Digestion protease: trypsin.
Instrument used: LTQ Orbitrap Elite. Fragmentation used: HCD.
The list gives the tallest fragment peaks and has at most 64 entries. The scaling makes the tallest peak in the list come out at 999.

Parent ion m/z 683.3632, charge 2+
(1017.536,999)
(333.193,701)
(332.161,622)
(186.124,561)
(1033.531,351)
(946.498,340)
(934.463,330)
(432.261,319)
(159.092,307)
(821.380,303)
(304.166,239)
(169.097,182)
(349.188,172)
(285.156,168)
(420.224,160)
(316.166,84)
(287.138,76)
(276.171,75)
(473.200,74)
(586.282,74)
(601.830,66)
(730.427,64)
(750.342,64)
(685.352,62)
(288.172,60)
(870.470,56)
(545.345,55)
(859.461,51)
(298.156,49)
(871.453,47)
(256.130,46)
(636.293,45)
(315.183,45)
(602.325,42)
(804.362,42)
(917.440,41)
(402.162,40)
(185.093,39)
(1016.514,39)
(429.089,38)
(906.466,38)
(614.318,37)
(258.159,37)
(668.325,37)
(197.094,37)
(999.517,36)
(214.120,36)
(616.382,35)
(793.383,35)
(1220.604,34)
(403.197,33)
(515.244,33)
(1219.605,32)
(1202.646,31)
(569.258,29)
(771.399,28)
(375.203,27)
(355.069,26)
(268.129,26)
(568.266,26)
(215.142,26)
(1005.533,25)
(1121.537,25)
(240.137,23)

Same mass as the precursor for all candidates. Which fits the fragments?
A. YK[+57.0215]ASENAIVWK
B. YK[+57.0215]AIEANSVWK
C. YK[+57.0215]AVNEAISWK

A
b and y ions matched: 18 for A, 11 for B and 9 for C.

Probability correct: 0.90
Assignments:
ion	m/z
imm. W	159.092
y2-H2O	315.183
y2-NH3	316.166
b2-NH3	332.161
y2	333.193
b2	349.188
int ASEN	402.162
b3-NH3	403.197
b3	420.224
y3	432.261
y4	545.345
y10++	601.830
y5	616.382
b5	636.293
y6	730.427
b6	750.342
a7	793.383
b7	821.380
y7	859.461
a8	906.466
b8-NH3	917.440
b8	934.463
y8	946.498
y9-H2O	999.517
a9	1005.533
b9-NH3	1016.514
y9	1017.536
b9	1033.531
y10	1202.646
b10	1219.605
b10 M+1	1220.604